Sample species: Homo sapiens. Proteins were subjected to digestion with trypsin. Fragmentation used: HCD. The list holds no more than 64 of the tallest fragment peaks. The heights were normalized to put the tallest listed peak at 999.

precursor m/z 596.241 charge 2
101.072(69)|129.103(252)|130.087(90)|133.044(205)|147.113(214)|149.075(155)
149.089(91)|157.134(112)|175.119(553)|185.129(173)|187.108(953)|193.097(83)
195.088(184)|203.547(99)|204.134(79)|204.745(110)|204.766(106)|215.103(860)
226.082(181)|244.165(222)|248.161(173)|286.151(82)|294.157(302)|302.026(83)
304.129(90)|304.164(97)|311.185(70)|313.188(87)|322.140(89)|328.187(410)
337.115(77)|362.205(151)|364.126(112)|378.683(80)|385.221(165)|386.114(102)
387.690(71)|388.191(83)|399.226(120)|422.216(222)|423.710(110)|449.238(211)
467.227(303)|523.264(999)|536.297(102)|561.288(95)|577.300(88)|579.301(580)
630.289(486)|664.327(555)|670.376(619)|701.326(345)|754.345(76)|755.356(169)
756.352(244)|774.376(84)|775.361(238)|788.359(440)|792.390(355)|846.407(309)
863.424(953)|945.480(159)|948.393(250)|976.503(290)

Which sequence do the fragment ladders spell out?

The precursor ion (m/z 596.241, charge 2+) has a neutral mass of 1190.467 Da.

The y-ion series, read from the C-terminus, with a start of 19.018 (water plus a proton):
y1 175.119: +156.101 = R
y2 304.164: +129.045 = E
y3 467.227: +163.063 = Y
y4 630.289: +163.062 = Y
y5 701.326: +71.037 = A
y6 788.359: +87.033 = S
y7 948.393: +160.034 = C(+57.02)
Difference between MH+ and the last y ion: 243.08 = tentatively D + Q, or E + N, or G + W, order unknown

Combined: [gap 243.08]C[Carbamidomethyl]SAYYER. These steps give only the mass of each gap.

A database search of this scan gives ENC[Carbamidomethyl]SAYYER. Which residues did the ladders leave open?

243.08: EN, 243.086 by calculation
The peptide's calculated mass is 1190.466 Da.

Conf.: 99%
Fragment assignments: 133.044 (imm. C(cam)), 175.119 (y1), 226.082 (b2-H2O), 286.151 (y2-H2O), 304.164 (y2), 386.114 (b3-H2O), 467.227 (y3), 630.289 (y4), 701.326 (y5), 788.359 (y6), 948.393 (y7)